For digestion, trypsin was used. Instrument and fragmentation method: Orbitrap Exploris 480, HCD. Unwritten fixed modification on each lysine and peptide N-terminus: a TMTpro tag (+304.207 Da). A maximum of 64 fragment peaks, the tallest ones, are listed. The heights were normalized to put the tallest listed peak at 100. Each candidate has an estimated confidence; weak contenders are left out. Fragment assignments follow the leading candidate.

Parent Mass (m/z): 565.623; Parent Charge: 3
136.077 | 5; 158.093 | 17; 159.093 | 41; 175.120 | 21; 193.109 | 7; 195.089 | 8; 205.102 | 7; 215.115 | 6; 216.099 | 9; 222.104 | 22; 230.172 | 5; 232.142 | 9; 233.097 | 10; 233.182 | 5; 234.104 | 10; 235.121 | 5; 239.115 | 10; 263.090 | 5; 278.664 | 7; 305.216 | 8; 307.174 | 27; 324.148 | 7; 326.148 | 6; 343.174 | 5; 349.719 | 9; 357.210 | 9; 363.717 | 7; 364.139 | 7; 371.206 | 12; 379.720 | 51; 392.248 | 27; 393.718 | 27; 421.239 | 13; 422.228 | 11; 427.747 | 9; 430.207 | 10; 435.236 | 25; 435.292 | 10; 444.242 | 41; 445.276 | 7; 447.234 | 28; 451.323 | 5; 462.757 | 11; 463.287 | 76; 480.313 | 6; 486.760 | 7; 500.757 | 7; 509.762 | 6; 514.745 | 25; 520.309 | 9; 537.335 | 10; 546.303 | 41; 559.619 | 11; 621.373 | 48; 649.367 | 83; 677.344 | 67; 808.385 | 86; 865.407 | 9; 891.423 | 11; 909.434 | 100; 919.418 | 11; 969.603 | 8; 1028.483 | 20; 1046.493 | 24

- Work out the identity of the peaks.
  175.120 y1 +R, 232.142 y2 +G, 447.234 y4 +SQ, 546.303 y5 +V, 677.344 y6 +M, 808.385 y7 +M, 909.434 y8 +T, 1046.493 y9 +H, 392.248 b1 +S, 463.287 b2 +A, 649.367 b3 +W, 393.718 b4(2+) +H, 444.242 b5(2+) +T, 509.762 b6(2+) +M, 158.093 y1-NH3, 215.115 y2-NH3, 343.174 y3-NH3, 430.207 y4-NH3, 891.423 y8-H2O, 1028.483 y9-H2O, 514.745 y9-H2O(2+), 445.276 b2-H2O, 435.236 b5-H2O(2+), 500.757 b6-H2O(2+), 435.292 a2, 621.373 a3, 559.619 prec-H2O(3+), 205.102 int(TM-CO), 216.099 int(SQ), 233.097 int(TM), 239.115 int(HT), 263.090 int(MM), 324.148 int(WH), 364.139 int(TMM), 159.093 imm W, 305.216 whole tag

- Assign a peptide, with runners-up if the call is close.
  SAWHTMMVSQGR [99%]

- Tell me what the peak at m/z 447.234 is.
  The peak at m/z 447.234 is assigned to y4, which represents the last 4 residues (SQGR), charge 1+.

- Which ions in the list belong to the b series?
  b1, b2, b3, b4, b5 and b6.

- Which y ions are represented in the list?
  y1, y2, y4, y5, y6, y7, y8 and y9.

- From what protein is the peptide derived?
  Disks large-associated protein 3 (Dlgap3, Q6PFD5), residues 328 to 339.